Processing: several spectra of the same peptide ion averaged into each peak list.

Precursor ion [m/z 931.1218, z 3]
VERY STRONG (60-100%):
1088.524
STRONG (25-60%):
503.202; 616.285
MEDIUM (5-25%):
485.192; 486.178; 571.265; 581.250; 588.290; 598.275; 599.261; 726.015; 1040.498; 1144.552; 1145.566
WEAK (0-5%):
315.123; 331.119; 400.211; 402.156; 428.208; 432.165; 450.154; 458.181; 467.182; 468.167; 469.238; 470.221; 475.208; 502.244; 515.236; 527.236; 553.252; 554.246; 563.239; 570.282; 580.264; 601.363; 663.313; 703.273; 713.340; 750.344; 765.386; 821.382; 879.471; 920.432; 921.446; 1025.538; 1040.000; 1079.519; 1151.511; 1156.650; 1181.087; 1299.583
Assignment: TSENAIPPAASPLMLFGSWASSYTHR, probability 90%
Modifications: none
Explained intensity: 76%
Order not shown by the fragments: T1-N4, P8-A10, S11-F16, G17-W19, S22-R26
Peak identities:
1088.524: y20^2
616.285: b6
503.202: b5
599.261: b6-17
598.275: b6-18
588.290: a6
486.178: b5-17
485.192: b5-18
1040.498: y19^2 iso1
432.165: b4
1040.000: y19^2
475.208: a5
402.156: int. SENA
713.340: b7
821.382: y7
1151.511: y10
750.344: y6
315.123: int. ENA
331.119: int. SEN
428.208: int. ENAI
1079.519: y20-18^2
663.313: y5
920.432: y16^2

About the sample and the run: The material is from Zea mays. Which fragmentation method? CID.